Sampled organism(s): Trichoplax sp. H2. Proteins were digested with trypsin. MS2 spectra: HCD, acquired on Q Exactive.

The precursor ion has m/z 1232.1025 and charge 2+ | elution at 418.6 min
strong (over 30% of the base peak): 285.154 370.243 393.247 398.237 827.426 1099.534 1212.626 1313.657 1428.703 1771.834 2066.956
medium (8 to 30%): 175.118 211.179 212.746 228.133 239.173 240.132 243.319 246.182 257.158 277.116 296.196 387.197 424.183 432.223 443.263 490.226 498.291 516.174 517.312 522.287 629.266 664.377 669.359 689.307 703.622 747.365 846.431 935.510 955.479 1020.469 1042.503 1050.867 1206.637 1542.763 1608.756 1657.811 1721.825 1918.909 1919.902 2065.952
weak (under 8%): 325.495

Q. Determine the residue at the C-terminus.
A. The residue is lysine (K).

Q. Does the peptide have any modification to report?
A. None to report.

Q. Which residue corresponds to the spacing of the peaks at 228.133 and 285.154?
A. The observed gap, 57.021, agrees with the residue mass of glycine (G), 57.021.

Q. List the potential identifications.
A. GIGGIFFDDLDTLGSQGTFEFVK [99%]

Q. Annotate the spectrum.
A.
1099.534 → y10+
370.243 → a5+
285.154 → b4+
393.247 → y3+
1428.703 → y13+
1771.834 → y16+
1212.626 → y11+
1313.657 → y12+
398.237 → b5+
827.426 → y7+
1919.902 → y17+ isotope
257.158 → a4+
246.182 → y2+
669.359 → y5+
1918.909 → y17+
424.183 → internal FEF
228.133 → b3+
1042.503 → y9+
955.479 → y8+
522.287 → y4+
2065.952 → y18+
277.116 → internal FE

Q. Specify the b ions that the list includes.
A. b3, b4 and b5.